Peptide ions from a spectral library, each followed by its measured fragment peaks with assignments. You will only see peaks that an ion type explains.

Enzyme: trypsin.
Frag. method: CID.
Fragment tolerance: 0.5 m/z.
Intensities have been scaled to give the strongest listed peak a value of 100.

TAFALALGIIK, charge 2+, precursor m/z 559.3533
(430.26, 100) y4
(614.30, 79) y6
(945.51, 75) y9
(504.21, 61) b5
(727.39, 60) y7
(688.28, 57) b7
(798.48, 55) y8
(543.29, 54) y5
(946.44, 48) y9 isotope
(473.23, 46) y9++
(373.13, 37) y3 or b4-H2O
(575.23, 31) b6
(745.34, 31) b8
(615.32, 28) y6 isotope
(505.32, 27) b5 isotope
(320.12, 26) b3
(728.46, 26) y7 isotope
(799.42, 24) y8 isotope
(391.05, 24) b4
(689.34, 23) b7 isotope
(431.21, 23) y4 isotope
(260.15, 22) y2
(858.35, 21) b9
(971.40, 18) b10
(544.34, 16) y5 isotope
Reliability: 0.99

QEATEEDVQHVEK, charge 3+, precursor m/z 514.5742
(508.84, 100) precursor-H2O+++
(556.91, 17) y9++
(642.98, 12) y11++
(492.34, 11) y8++
(607.39, 11) y10++
(428.98, 5) y11+++
(370.29, 4) y6++
(547.76, 4) y9-H2O++
(427.74, 4) y7++
(413.09, 3) b4-NH3
(241.11, 2) b2-NH3
Reliability: 0.99